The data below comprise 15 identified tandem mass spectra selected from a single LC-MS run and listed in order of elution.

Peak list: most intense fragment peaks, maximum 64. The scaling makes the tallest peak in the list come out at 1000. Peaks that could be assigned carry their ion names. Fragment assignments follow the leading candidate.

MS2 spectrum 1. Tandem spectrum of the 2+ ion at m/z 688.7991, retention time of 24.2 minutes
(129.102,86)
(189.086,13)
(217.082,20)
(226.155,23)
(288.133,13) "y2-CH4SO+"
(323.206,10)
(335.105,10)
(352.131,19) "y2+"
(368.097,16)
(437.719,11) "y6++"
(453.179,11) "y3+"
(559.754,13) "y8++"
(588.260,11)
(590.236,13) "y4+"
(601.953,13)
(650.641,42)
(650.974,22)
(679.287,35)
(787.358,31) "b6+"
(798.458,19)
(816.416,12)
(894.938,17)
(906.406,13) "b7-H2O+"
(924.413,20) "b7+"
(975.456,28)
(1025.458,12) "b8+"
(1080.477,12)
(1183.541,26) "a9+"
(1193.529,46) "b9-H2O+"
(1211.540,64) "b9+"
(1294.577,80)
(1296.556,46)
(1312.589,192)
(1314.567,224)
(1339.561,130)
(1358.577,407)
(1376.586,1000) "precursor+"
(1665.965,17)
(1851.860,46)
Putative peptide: EEEDRKHTWM[Oxidation] - 0.90
Explained intensity: 46%
Cleavages seen: 6 of 9

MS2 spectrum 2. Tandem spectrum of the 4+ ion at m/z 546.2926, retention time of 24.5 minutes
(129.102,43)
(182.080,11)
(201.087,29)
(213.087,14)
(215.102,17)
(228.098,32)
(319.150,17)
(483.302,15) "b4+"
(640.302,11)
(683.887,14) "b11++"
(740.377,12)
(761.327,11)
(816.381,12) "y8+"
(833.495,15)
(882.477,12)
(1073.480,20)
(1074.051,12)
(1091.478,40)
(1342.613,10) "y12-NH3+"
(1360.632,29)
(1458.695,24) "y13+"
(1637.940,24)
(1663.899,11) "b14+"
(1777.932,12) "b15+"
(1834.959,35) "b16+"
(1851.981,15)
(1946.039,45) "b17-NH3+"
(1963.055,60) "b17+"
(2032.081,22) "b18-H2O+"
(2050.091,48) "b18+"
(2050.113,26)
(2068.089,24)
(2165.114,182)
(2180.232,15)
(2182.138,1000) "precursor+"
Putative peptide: RTPKIQVYSRHPAENGKSN - 0.90
Explained intensity: 68%
Cleavages seen: 8 of 18

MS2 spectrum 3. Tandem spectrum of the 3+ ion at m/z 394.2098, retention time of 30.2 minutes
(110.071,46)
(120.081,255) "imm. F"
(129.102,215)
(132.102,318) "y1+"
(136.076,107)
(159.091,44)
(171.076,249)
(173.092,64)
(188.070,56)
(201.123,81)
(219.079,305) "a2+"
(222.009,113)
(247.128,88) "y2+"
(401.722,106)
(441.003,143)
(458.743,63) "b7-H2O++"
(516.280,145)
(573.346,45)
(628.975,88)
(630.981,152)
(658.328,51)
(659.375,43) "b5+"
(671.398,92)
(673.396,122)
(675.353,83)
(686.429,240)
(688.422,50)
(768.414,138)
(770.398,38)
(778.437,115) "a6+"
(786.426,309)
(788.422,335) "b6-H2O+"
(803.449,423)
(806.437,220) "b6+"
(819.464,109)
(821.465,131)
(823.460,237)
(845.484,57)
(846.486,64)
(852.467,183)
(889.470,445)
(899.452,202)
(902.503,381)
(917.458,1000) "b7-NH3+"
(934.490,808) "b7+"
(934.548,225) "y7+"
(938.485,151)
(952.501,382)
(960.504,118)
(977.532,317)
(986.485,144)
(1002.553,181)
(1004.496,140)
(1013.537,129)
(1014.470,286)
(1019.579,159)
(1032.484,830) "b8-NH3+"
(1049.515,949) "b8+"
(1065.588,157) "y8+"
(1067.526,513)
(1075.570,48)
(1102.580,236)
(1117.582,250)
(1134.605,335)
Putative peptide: DMKRKFQDL - 0.99
Explained intensity: 40%
Cleavages seen: 6 of 8

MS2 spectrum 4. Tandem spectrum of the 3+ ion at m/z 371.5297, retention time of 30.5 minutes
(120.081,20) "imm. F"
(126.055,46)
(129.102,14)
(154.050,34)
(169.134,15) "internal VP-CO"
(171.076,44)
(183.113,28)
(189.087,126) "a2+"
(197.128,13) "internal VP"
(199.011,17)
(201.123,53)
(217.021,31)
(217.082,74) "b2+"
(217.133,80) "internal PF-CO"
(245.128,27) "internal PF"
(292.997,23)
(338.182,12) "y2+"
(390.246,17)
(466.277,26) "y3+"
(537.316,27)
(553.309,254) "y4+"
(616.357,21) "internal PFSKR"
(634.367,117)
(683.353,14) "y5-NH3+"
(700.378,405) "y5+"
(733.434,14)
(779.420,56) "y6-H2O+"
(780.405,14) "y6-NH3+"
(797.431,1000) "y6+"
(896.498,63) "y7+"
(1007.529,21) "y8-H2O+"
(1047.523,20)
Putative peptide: SEVPFSKRY - 0.99
Explained intensity: 82%
Cleavages seen: 6 of 8

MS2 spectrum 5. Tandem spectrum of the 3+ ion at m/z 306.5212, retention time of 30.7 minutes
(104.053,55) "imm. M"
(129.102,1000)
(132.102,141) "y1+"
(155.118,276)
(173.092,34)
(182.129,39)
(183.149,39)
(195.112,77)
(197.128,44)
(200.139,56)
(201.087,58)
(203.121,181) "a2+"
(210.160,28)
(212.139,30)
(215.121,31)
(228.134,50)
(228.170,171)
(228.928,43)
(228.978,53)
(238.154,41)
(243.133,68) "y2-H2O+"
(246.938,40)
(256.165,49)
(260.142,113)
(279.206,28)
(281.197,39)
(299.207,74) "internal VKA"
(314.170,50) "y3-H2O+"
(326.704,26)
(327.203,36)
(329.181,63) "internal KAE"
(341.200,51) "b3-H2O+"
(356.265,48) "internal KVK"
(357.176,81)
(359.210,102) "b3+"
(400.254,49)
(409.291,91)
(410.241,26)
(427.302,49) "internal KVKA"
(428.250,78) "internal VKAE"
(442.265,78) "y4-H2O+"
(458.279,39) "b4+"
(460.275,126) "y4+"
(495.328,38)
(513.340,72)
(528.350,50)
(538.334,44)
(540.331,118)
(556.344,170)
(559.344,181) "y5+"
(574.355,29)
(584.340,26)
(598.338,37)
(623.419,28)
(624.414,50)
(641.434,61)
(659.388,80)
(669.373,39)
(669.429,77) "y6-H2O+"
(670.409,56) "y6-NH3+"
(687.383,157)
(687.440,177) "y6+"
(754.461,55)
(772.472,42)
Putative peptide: VMKVKAEL - 0.99
Explained intensity: 31%
Cleavages seen: 4 of 7

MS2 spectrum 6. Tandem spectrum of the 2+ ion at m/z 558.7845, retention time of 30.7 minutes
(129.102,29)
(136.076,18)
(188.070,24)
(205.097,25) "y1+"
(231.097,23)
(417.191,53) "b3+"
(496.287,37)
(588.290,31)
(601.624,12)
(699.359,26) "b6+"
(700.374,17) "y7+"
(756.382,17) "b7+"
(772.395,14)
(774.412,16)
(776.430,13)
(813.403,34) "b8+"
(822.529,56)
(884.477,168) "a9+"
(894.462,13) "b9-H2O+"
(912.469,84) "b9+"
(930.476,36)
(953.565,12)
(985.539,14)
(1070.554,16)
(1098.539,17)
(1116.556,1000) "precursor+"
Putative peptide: REMPGKGGVW - 0.90
Explained intensity: 80%
Cleavages seen: 5 of 9

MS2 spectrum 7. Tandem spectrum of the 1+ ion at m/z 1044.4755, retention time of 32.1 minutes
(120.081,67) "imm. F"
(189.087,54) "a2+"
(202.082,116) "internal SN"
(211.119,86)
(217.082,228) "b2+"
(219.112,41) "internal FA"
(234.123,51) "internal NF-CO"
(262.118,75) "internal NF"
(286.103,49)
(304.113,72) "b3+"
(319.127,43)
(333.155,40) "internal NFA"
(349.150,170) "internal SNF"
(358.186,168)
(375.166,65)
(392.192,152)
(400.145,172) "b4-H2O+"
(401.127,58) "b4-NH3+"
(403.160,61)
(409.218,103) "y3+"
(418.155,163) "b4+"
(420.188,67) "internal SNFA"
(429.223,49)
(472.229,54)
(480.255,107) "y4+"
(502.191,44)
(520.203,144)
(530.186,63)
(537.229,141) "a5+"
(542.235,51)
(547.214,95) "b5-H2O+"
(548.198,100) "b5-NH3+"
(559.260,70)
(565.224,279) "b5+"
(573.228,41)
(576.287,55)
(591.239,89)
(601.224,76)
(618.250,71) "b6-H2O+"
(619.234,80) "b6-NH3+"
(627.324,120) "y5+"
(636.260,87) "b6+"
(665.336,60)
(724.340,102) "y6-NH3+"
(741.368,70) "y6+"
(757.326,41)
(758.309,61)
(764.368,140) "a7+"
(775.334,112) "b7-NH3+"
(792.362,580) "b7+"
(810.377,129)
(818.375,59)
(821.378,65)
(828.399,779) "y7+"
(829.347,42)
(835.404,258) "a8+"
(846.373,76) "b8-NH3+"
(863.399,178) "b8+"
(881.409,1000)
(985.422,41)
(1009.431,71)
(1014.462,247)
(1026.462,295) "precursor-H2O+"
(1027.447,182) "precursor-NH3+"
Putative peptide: SESNFARAY - 0.99
Explained intensity: 63%
Cleavages seen: 7 of 8

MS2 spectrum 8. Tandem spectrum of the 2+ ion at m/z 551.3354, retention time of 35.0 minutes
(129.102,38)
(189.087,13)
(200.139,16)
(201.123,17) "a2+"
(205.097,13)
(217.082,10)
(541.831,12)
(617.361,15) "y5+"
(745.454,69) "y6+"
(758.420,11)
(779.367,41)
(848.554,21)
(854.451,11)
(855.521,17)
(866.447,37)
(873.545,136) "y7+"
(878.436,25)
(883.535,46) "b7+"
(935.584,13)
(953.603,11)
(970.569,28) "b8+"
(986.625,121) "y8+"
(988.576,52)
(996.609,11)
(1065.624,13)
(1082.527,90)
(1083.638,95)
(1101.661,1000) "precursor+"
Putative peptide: DLKKRIESL - 0.99
Explained intensity: 72%
Cleavages seen: 6 of 8

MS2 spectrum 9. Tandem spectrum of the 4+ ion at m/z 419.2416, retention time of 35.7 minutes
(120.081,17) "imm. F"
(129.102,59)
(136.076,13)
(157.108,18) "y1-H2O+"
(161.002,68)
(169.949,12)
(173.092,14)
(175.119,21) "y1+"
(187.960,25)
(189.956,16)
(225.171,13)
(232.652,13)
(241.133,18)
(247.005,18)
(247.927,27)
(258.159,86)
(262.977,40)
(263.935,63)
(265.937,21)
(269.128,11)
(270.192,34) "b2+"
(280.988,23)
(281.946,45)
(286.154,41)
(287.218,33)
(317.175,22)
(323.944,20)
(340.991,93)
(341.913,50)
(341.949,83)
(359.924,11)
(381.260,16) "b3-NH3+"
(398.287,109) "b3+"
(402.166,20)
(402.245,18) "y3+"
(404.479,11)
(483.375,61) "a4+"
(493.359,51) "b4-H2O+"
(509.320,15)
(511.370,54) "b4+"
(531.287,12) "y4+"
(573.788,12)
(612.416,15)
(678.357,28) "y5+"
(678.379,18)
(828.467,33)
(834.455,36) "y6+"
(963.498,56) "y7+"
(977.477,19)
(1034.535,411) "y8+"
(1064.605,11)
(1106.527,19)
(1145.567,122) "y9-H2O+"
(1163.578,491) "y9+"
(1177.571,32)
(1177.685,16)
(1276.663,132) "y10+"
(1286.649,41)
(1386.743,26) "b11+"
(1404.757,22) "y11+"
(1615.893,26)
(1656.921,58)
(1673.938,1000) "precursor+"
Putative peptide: RIKLEAERFENLR - 0.99
Explained intensity: 68%
Cleavages seen: 11 of 12

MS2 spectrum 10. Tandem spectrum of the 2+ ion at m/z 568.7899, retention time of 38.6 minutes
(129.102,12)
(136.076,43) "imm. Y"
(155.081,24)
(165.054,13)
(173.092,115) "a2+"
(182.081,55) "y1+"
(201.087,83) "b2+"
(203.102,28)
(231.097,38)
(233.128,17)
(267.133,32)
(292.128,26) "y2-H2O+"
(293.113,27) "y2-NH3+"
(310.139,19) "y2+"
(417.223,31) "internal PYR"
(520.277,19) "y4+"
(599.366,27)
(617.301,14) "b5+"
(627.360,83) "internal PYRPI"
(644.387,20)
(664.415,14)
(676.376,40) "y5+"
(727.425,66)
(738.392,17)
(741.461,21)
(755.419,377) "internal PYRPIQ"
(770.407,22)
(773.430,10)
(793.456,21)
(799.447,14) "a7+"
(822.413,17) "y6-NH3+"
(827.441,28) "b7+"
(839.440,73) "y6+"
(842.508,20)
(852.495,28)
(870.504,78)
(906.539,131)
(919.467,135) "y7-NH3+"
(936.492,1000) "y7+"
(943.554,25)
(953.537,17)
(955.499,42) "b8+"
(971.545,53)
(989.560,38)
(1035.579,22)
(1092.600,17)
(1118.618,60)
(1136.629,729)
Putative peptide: AEPYRPIQY - 0.99
Explained intensity: 58%
Cleavages seen: 6 of 8
Probable second peptide in the scan: TELERKLTF/2 at m/z 568.82, with 231.097 -> b2+; 267.133 -> y2+; 664.415 -> y5+; 793.456 -> y6+; 870.504 -> b7+; 906.539 -> y7+; 971.545 -> b8+; 1035.579 -> y8+

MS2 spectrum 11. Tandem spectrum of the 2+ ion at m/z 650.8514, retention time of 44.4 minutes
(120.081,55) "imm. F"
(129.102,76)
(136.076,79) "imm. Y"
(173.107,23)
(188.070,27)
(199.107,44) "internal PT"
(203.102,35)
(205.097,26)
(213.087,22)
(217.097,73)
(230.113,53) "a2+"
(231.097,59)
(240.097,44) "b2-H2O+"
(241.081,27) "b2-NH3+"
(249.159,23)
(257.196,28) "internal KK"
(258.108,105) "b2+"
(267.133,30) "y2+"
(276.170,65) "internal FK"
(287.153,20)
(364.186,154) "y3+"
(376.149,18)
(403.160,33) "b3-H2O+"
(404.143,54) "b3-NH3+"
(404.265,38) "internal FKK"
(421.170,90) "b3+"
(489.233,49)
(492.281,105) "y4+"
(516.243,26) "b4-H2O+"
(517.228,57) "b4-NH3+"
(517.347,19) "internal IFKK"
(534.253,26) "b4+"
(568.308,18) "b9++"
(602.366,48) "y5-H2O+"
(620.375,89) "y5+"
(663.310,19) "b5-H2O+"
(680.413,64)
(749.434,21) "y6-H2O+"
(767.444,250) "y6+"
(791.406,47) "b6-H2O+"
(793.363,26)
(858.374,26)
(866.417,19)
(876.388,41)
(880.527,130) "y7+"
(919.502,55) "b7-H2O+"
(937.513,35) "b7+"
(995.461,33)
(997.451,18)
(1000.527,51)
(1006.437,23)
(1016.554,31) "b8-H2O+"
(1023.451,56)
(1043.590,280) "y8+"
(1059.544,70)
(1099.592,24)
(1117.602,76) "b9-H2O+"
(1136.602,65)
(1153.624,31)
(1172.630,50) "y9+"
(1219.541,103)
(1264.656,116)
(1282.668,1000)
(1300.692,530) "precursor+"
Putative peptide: QEYIFKKPTF - 0.99
Explained intensity: 56%
Cleavages seen: 9 of 9

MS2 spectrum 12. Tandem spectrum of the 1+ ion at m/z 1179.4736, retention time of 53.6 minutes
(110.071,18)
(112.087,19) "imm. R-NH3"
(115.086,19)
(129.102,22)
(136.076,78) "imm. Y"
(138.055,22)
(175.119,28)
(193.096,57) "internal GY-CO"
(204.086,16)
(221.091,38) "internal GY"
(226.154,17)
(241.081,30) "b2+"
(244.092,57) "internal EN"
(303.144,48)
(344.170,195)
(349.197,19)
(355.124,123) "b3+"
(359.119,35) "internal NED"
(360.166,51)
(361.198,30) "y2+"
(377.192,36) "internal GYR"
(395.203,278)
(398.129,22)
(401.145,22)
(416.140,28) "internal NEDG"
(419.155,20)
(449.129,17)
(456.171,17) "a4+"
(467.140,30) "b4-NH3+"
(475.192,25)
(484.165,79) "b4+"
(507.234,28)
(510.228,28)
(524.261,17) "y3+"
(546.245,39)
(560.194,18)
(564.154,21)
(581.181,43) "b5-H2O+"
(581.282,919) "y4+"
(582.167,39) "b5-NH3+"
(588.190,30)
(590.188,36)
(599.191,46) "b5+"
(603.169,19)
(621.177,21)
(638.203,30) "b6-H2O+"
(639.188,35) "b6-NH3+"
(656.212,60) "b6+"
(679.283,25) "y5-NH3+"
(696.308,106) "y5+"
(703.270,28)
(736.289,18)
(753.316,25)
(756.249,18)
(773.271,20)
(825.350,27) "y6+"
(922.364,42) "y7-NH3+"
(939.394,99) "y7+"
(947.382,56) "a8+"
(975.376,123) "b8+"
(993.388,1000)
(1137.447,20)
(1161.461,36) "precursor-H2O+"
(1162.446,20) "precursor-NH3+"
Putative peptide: [Gln->pyro-Glu]-QENEDGYRW - 0.99
Explained intensity: 52%
Cleavages seen: 7 of 8

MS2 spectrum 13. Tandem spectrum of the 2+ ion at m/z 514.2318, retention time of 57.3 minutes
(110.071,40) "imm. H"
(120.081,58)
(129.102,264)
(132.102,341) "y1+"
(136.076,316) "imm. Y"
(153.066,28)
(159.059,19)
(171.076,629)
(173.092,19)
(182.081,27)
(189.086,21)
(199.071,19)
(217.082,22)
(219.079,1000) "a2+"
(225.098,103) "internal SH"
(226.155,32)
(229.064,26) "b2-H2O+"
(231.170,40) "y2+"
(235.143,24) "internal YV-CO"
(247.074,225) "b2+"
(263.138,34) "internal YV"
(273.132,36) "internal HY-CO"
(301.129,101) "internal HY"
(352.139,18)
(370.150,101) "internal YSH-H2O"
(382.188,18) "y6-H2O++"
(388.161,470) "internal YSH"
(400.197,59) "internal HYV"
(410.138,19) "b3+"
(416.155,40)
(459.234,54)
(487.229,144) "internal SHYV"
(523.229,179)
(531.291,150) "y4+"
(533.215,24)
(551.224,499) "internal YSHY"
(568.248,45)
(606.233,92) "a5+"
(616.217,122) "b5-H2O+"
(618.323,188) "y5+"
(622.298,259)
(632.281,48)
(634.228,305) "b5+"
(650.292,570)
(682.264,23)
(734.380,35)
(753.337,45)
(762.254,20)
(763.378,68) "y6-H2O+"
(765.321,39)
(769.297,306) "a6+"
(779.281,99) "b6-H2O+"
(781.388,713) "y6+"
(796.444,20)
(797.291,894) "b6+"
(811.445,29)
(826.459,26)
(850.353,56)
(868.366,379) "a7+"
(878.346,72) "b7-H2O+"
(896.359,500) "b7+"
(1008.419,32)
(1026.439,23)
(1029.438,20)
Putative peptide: DMYSHYVL - 0.99
Explained intensity: 73%
Cleavages seen: 6 of 7

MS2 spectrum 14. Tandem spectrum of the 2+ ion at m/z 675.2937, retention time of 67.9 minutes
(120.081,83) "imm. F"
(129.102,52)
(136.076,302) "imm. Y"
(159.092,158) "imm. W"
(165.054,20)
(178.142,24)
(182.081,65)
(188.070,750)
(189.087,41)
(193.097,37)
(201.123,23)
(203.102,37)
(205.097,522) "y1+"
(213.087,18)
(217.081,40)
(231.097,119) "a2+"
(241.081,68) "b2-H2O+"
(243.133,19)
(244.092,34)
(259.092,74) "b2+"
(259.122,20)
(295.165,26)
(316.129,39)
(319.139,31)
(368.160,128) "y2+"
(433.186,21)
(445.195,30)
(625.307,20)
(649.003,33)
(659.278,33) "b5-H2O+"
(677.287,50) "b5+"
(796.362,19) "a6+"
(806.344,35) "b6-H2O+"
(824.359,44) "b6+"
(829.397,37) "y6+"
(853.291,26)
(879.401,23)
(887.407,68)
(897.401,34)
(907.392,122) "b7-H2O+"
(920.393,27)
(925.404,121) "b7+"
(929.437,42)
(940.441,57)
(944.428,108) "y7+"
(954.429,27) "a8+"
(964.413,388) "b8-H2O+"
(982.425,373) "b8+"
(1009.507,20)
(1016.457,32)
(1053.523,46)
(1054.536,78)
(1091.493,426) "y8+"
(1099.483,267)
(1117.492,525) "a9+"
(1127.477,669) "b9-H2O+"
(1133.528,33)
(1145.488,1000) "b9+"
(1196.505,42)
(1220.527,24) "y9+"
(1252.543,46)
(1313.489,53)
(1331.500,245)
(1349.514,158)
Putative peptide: EEFDRFTGYW - 0.99
Explained intensity: 67%
Cleavages seen: 9 of 9

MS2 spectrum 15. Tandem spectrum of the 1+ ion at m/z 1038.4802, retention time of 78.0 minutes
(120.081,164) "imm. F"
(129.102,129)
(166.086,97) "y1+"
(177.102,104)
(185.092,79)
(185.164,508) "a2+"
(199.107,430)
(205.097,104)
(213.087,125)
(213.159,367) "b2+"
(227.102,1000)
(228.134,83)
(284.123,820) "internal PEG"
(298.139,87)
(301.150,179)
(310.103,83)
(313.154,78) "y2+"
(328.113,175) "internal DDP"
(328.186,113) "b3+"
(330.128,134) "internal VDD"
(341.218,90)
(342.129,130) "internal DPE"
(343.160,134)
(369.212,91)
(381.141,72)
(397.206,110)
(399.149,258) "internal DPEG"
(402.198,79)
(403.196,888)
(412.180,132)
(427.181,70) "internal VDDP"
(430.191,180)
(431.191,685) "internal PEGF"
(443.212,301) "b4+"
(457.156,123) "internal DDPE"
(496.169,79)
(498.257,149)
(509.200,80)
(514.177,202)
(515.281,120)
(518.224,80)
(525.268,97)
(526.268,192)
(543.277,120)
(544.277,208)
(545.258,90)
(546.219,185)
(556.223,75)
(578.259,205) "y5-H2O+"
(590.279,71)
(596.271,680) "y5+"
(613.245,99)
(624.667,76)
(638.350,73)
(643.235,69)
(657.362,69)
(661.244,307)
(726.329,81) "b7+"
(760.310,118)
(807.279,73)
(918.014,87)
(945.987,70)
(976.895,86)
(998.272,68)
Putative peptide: IVDDPEGFF - 0.98
Explained intensity: 41%
Cleavages seen: 5 of 8

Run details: Organism: Homo sapiens. Experimental condition: strain: C8166; material: T cell line cells; treatment: uninfected; extract: HLA class I-bound peptides (W6/32 immunoprecipitation). Measurement was carried out with no protease digestion. Which instrument? Orbitrap Fusion Lumos.